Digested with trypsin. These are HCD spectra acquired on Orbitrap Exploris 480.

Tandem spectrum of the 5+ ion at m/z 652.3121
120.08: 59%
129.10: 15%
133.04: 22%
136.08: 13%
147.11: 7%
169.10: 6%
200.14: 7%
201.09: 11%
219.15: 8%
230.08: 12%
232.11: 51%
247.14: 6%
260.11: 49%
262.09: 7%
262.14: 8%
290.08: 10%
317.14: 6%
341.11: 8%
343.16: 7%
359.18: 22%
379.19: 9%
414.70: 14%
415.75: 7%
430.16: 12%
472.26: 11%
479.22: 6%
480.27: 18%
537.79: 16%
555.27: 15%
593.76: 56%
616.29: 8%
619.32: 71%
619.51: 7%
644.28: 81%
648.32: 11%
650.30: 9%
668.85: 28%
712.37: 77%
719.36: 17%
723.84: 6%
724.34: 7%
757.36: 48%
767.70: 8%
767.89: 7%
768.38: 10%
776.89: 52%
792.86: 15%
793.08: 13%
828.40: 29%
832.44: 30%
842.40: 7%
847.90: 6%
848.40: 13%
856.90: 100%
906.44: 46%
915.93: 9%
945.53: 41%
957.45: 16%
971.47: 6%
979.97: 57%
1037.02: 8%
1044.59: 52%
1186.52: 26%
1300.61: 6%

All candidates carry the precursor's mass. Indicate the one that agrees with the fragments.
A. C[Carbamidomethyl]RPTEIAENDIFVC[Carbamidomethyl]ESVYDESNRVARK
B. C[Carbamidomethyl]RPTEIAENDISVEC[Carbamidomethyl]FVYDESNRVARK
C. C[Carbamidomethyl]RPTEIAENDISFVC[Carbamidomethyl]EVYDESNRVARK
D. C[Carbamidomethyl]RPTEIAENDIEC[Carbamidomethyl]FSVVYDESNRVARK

Choice A, C[Carbamidomethyl]RPTEIAENDIFVC[Carbamidomethyl]ESVYDESNRVARK. Number of matched b and y ions: 24 for A, 19 for B, 19 for C and 19 for D.

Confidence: very high, 99%
Peaks accounted for: immonium F at 120.08 | y1-H2O at 129.10 | a1 at 133.04 | immonium Y at 136.08 | y1 at 147.11 | int. AE at 201.09 | int. FV-CO at 219.15 | int. ND at 230.08 | int. VC[Carbamidomethyl]-CO at 232.11 | int. FV at 247.14 | int. VC[Carbamidomethyl] at 260.11 | int. C[Carbamidomethyl]E-CO at 262.09 | int. C[Carbamidomethyl]E at 290.08 | b2 at 317.14 | int. NDI at 343.16 | b6++ at 379.19 | b7++ at 414.70 | y7++ at 415.75 | int. AEND at 430.16 | b8++ at 479.22 | y8++ at 480.27 | y9++ at 537.79 | b10++ at 593.76 | a5 at 616.29 | y10++ at 619.32 | b5 at 644.28 | b11++ at 650.30 | y11++ at 668.85 | y12++ at 712.37 | b12++ at 723.84 | b12++ iso1 at 724.34 | b6 at 757.36 | y19+++ at 767.70 | y13-H2O++ at 767.89 | y13-NH3++ at 768.38 | y13++ at 776.89 | b7 at 828.40 | y14-H2O++ at 847.90 | y14-NH3++ at 848.40 | y14++ at 856.90 | y15++ at 906.44 | b8 at 957.45 | y16++ at 979.97 | b10 at 1186.52